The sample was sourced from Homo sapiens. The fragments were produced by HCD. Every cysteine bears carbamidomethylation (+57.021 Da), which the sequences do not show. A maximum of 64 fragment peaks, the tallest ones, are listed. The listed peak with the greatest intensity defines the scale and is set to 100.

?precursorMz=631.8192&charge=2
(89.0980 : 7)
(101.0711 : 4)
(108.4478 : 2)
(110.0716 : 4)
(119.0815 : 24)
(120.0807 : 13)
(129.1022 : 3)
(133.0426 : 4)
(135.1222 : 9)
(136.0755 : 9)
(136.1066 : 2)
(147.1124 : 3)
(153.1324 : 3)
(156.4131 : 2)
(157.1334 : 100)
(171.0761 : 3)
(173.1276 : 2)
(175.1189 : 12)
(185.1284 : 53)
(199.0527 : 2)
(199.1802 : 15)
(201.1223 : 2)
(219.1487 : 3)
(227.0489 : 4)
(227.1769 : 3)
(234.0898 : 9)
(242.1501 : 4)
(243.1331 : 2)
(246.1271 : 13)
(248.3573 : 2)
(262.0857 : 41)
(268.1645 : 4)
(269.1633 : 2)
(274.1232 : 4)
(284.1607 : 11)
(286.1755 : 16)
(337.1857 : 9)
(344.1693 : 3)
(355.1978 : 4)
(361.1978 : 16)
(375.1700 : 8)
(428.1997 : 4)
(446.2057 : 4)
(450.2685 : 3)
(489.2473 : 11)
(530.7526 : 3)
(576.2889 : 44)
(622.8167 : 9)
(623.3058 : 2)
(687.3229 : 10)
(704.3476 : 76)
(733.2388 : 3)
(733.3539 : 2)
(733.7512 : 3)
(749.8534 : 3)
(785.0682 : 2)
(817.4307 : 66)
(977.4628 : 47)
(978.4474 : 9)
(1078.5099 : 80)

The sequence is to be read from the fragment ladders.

Precursor m/z 631.8192 at 2+ works out to 1261.624 Da neutral mass.

The y ladder begins at 19.018 (water plus a proton) and is read from the C-terminus:
y1 175.1189: +156.1011 = R
y2 361.1978: +186.0789 = W
y4 576.2889: +215.0911 = a gap, perhaps N + T, or Q + S
y5 704.3476: +128.0587 = Q
y6 817.4307: +113.0831 = L/I
y7 977.4628: +160.0321 = C(+57.02)
y8 1078.5099: +101.0471 = T
From the last y ion to the intact peptide (MH+): 184.12 = a gap, perhaps A + L/I

b ions read from the N-terminal end; the starting point is a proton (1.007):
b2 185.1284: +184.1211 = a gap, perhaps A + L/I
b3 286.1755: +101.0471 = T
b4 446.2057: +160.0302 = C(+57.02)

Reading, N- to C-terminus: [184.1211 Da]TCLQ[215.0911 Da]WR (unresolved stretches are given as masses). Read L as L or I.

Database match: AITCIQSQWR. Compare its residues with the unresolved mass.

184.1211 Da is AI, whose residues add up to 184.121.
215.0911 Da is SQ, whose residues add up to 215.091.
Total: 1261.624 Da calculated, 1261.624 Da from the precursor.

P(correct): 99%
Assigned peaks: Imm-Q (101.07) | Imm-C(cam) (133.04) | a2 (157.13) | y1 (175.12) | b2 (185.13) | TC-CO internal (234.09) | IQ internal (242.15) | CI-CO internal (246.13) | TC internal (262.09) | b3-H2O (268.16) | CI internal (274.12) | b3 (286.18) | y2-NH3 (344.17) | y2 (361.20) | ITC internal (375.17) | b4-H2O (428.20) | b4 (446.21) | y8-H2O++ (530.75) | y4 (576.29) | parent-H2O++ (622.82) | parent-NH3++ (623.31) | y5-NH3 (687.32) | y5 (704.35) | y6 (817.43) | y7 (977.46) | y8 (1078.51)